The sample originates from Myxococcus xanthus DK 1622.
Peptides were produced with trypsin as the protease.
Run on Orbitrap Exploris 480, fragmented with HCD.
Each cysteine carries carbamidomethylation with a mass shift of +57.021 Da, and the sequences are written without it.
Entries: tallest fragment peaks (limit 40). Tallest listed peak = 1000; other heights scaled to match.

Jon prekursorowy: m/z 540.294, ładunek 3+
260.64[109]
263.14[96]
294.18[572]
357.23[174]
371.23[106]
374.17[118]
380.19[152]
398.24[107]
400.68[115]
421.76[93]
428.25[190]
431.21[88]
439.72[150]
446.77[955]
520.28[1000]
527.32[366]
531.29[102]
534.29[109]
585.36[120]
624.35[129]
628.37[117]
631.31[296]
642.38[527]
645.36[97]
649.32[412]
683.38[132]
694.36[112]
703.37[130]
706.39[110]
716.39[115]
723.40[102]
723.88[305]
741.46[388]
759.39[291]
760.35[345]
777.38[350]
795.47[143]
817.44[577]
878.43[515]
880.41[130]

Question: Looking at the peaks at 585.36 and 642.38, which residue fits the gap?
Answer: With a residue mass of 57.02, glycine (G) matches the gap of 57.02.

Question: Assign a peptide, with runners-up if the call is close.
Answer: TLKELGVTQEPEFK
Confidence in the match: 0.99
Alternative assignments: nothing close

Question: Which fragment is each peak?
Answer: y2 = 294.18, y4 = 520.28, y4++ = 260.64, y5 = 649.32, y6 = 777.38, y7 = 878.43, y7++ = 439.72, b5 = 585.36, b6 = 642.38, b7 = 741.46, b7++ = 371.23, b8++ = 421.76, y5-H2O = 631.31, y6-NH3 = 760.35, y6-H2O++ = 380.19, y7-NH3++ = 431.21, y12-NH3++ = 694.36, precursor-H2O+++ = 534.29, int. PEF = 374.17, int. KELG = 428.25

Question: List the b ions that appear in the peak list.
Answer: b5, b6, b7 and b8.

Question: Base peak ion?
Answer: m/z: 520.28 | Ion: y4 | Description: the last 4 residues (PEFK), charge 1+